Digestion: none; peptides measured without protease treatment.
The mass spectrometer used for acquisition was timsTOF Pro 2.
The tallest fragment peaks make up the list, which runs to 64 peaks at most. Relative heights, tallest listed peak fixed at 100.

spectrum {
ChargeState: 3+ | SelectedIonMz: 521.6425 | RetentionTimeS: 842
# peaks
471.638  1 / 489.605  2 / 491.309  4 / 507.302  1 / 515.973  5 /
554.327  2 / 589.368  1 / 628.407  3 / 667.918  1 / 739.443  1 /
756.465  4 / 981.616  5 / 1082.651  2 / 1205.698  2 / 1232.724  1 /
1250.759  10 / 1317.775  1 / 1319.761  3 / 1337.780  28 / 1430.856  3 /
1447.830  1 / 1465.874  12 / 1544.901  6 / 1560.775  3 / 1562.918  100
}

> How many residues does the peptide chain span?
Its length is 14 residues.

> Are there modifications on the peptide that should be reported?
Negative.

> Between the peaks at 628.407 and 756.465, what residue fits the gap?
A difference of 128.058 is observed; it matches glutamine (Q), residue mass 128.059.

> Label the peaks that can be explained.
628.407 y5+ | 756.465 y6+ | 981.616 y8+ | 491.309 y8++ | 1082.651 y9+ | 1250.759 y11+ | 1337.780 y12+ | 1465.874 y13+ | 1317.775 b12+ | 1430.856 b13+ | 739.443 y6-NH3+ | 1232.724 y11-H2O+ | 1319.761 y12-H2O+ | 1447.830 y13-H2O+ | 515.973 parent-NH3+++ | 1562.918 parent+

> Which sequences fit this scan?
  PKSPATPKQLRLIN | 0.99

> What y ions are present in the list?
y5, y6, y8, y9, y11, y12 and y13.